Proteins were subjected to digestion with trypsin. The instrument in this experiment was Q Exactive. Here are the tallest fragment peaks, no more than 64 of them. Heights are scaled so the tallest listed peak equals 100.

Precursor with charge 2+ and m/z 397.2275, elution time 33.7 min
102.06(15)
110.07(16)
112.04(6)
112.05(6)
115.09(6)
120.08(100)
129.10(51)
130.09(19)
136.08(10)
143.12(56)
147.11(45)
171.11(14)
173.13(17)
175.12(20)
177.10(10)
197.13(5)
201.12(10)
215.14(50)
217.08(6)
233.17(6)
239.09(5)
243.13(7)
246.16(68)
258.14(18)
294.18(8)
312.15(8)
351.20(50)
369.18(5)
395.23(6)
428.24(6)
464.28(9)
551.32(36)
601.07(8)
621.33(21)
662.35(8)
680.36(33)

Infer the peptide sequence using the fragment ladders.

Taking the precursor at m/z 397.2275 with its charge of 2+, we get a neutral mass of 792.440 Da.

Reading from the C-terminal end, the y series starts at water plus a proton (19.018):
y1 147.11: +128.09 = K
y2 294.18: +147.07 = F
y3 351.20: +57.02 = G
y4 464.28: +113.08 = L/I
y5 551.32: +87.04 = S
y6 680.36: +129.04 = E
From the last y ion up to MH+: 113.09 = L/I

Record: peptide IESLGFK, matched; mass 792.438 Da, calculated. The mass differences alone cannot distinguish L from I.

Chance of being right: 0.99
Marked peaks:
ion	m/z
y1	147.11
y2	294.18
y3	351.20
y4	464.28
y5	551.32
y6	680.36
b2	243.13
y1-18	129.10
y1-17	130.09
y6-18	662.35
b3-18	312.15
a2	215.14
internal-LG-28	143.12
internal-LG	171.11
internal-SL-28	173.13
internal-SL	201.12
internal-ES	217.08
internal-SLG	258.14
imm E	102.06
imm F	120.08